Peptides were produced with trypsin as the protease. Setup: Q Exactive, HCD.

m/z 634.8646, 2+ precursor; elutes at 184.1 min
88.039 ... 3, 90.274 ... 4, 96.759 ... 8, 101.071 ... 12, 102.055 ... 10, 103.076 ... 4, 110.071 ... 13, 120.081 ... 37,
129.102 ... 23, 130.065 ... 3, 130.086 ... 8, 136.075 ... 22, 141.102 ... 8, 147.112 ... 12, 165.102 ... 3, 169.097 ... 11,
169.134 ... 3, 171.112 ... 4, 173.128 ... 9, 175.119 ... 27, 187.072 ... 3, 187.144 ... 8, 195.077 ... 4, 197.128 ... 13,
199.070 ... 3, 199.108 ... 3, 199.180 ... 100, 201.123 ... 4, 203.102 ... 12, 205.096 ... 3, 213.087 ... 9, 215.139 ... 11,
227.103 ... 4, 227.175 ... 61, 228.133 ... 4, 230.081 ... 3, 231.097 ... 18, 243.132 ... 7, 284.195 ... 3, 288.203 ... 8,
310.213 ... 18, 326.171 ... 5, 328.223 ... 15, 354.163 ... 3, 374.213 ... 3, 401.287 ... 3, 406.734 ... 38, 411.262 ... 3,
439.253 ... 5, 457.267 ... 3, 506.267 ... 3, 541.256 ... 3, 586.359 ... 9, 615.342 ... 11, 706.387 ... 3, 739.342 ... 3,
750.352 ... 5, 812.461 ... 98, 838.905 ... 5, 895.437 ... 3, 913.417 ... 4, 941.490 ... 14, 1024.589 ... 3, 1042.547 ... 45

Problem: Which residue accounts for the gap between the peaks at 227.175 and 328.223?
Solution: The residue mass of threonine (T) is 101.048, which matches the gap of 101.048.

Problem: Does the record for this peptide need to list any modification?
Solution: None to report.

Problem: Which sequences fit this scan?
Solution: ILTEPENALLR - almost certain

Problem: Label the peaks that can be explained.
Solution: y1 +R at 175.119; y2 +L at 288.203; y3 +L at 401.287; y7 at 812.461; y7^2 at 406.734; y9 +TE at 1042.547; b2 +IL at 227.175; b3 +T at 328.223; b4 +E at 457.267; b3-H2O at 310.213; b4-H2O at 439.253; a2 at 199.180; LT-CO internal at 187.144; LT-H2O internal at 197.128; EP-CO internal at 199.108; TE-CO internal at 203.102; TE-H2O internal at 213.087; LT internal at 215.139; EP internal at 227.103; TE internal at 231.097; Imm-E at 102.055

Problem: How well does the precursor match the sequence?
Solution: The theoretical value, m/z 634.8641, yields a relative error of +0.8 ppm.

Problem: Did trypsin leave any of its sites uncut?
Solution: It has none.

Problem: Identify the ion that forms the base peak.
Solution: m/z 199.180 corresponds to a2, i.e. the first 2 residues (IL), charge 1+, minus CO.

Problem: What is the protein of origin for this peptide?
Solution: ClpX-type ZB domain-containing protein (TRIADDRAFT_50037, B3RSC2, Trichoplax adhaerens), residues 440 to 450.